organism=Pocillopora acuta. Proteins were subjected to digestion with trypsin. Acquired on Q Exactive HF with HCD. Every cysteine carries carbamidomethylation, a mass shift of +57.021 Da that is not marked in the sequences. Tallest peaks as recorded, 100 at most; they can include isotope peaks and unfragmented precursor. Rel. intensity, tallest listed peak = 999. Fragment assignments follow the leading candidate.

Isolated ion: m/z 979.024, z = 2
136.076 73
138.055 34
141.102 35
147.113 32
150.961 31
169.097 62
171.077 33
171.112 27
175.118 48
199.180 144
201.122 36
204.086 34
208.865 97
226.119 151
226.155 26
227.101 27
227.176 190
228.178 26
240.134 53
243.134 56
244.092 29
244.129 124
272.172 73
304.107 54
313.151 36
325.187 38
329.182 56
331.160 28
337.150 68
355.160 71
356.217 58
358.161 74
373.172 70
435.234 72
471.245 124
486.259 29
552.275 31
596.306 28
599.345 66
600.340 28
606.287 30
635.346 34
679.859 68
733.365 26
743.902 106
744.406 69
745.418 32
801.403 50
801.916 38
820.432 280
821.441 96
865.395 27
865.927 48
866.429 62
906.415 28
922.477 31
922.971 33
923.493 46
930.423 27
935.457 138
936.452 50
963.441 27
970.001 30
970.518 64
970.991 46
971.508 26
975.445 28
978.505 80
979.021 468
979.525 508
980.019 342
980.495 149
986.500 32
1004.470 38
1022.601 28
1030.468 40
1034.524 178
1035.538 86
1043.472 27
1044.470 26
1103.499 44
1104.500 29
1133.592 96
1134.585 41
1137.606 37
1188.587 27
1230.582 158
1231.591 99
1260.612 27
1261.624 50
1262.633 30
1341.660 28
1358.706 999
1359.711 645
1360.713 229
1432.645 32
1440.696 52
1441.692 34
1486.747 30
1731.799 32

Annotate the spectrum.
175.12  y1+ +R
272.17  y2+ +P
435.23  y3+ +Y
635.35  y5+ +TV
820.43  y7+ +GQ
935.46  y8+ +D
1034.52  y9+ +V
1133.59  y10+ +V
1358.71  y12+ +PQ
679.86  y12++
743.90  y13++ +K
801.40  y14++ +D
865.93  y15++ +E
922.48  y16++ +L
227.18  b2+ +IL
356.22  b3+ +E
471.25  b4+ +D
599.35  b5+ +K
1022.60  b9+
1137.61  b10+ +D
1341.66  y12-NH3+
199.18  a2+
970.00  precursor-H2O++
970.52  precursor-NH3++
979.02  precursor++
201.12  int. TV
226.12  int. PQ
226.16  int. KP
243.13  int. LE
244.13  int. DK
325.19  int. PQV
329.18  int. QTV
355.16  int. EDK-H2O
358.16  int. LED
373.17  int. EDK
596.31  int. PQVVDG
136.08  imm(Y)
228.18  b2+ M+1
744.41  y13++ M+1
821.44  y7+ M+1
866.43  y15++ M+1
922.97  y16++ M+1
979.53  precursor++ M+1
980.02  precursor++ M+2
1134.59  y10+ M+1
1359.71  y12+ M+1
1360.71  y12+ M+2

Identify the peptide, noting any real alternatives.
- ILEDKPQVVDGQTVYPR (99%)

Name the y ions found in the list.
y1, y2, y3, y5, y7, y8, y9, y10, y12, y13, y14, y15 and y16.

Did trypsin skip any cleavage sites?
No missed sites.

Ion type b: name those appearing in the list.
b2, b3, b4, b5, b9 and b10.

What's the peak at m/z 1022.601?
That's b9+ at m/z 1022.601, in other words the first 9 residues (ILEDKPQVV), charge 1+.